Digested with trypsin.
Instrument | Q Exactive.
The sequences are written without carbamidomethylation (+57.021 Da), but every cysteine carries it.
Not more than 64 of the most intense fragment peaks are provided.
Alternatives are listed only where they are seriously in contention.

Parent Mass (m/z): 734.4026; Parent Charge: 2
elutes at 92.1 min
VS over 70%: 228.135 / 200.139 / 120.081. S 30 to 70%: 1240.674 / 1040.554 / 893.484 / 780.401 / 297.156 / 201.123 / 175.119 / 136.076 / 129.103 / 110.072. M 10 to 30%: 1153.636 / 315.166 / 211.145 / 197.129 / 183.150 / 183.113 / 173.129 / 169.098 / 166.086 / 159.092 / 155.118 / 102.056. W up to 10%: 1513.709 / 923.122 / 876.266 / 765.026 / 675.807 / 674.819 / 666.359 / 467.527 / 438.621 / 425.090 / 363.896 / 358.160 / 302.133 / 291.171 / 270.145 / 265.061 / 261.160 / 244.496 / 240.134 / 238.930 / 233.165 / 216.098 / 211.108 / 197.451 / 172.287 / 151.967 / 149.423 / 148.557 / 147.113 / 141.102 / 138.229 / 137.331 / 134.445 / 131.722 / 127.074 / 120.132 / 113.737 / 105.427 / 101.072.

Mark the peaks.
  175.119 y_1 +R
  666.359 y_5
  780.401 y_6 +N
  893.484 y_7 +I
  1040.554 y_8 +F
  1153.636 y_9 +L
  1240.674 y_10 +S
  228.135 b_2 +NL
  315.166 b_3 +S
  211.108 b_2-17
  297.156 b_3-18
  200.139 a_2
  173.129 internal-LS-28
  183.113 internal-LS-18
  201.123 internal-LS
  233.165 internal-LF-28
  261.160 internal-LF
  101.072 imm Q
  120.081 imm F
  136.076 imm Y

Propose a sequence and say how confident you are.
NLSLFINSYLQR [0.99]